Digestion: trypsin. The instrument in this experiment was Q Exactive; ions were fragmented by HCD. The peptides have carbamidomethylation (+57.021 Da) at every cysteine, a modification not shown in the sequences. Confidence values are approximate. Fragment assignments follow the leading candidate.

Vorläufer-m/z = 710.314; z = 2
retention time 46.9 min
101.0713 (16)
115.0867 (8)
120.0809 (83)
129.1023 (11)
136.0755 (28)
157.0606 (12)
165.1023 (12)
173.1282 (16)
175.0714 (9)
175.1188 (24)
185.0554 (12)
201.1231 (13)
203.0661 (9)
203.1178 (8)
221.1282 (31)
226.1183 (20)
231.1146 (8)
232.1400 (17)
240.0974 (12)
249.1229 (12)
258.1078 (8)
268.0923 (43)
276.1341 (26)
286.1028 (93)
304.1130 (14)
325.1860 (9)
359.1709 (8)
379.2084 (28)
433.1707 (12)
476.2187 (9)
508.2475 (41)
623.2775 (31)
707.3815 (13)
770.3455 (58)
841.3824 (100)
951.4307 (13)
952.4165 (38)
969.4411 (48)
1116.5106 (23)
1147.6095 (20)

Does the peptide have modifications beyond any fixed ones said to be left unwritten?
Nope.

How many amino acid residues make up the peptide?
Residues: 12.

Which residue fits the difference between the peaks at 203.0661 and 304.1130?
Gap of 101.0469 observed, consistent with residue mass 101.0477 for threonine (T).

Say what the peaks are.
y1 +R (175.1188); y2 +G (232.1400); y3 +F (379.2084); y4 +E (508.2475); y5 +D (623.2775); y6 +F (770.3455); y7 +A (841.3824); y8 +Q (969.4411); y9 +F (1116.5106); b2 +DS (203.0661); b3 +T (304.1130); y8-18 (951.4307); y8-17 (952.4165); y8-18^2 (476.2187); b2-18 (185.0554); b3-18 (286.1028); b4-18 (433.1707); a2 (175.0714); int(TF-28) (221.1282); int(TF-18) (231.1146); int(TF) (249.1229); int(FQ) (276.1341); Q immonium (101.0713); F immonium (120.0809)

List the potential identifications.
{"DSTFQAFDEFGR": "99%"}

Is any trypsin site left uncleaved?
Count: 0.

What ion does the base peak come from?
m/z 841.3824 is y7: the last 7 residues (AFDEFGR), charge 1+.

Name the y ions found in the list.
y1, y2, y3, y4, y5, y6, y7, y8 and y9.